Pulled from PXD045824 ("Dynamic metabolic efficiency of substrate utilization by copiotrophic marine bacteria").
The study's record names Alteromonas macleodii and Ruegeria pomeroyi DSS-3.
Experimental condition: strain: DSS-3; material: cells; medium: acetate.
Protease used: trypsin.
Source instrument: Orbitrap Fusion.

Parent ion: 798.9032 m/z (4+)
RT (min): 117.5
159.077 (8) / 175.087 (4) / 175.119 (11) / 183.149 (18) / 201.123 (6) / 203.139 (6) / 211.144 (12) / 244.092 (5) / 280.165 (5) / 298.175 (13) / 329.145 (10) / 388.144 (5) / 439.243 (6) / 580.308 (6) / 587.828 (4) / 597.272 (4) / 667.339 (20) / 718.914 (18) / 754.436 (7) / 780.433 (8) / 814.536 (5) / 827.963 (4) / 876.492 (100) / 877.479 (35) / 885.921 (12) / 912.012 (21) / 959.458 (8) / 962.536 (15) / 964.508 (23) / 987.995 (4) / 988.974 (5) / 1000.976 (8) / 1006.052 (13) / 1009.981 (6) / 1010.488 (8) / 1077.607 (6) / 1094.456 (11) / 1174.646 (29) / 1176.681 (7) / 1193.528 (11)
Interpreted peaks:
mz,ion
877.479,y7
1174.646,y10
964.508,y8
667.339,y5
298.175,PLS internal
885.921,b16++
175.119,y1
329.145,b4-H2O
159.077,b2
1000.976,b18-H2O++
959.458,b17++
1010.488,b18++ isotope
780.433,y6
439.243,y7++
580.308,y4
1009.981,b18++
280.165,PLS-H2O internal
587.828,y10++
Best hit: TGSTIYDQHLDRTPANFTPLSPLSYIER
Certainty: probable
Could also be: n/a
Modifications: none | Elemental formula: C142H218N38O46 | Share of listed intensity explained: 43% | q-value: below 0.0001 | Protein match: 3-methylmercaptopropionyl-CoA ligase (SPO0677, Q5LVM3) | Taxon: Ruegeria pomeroyi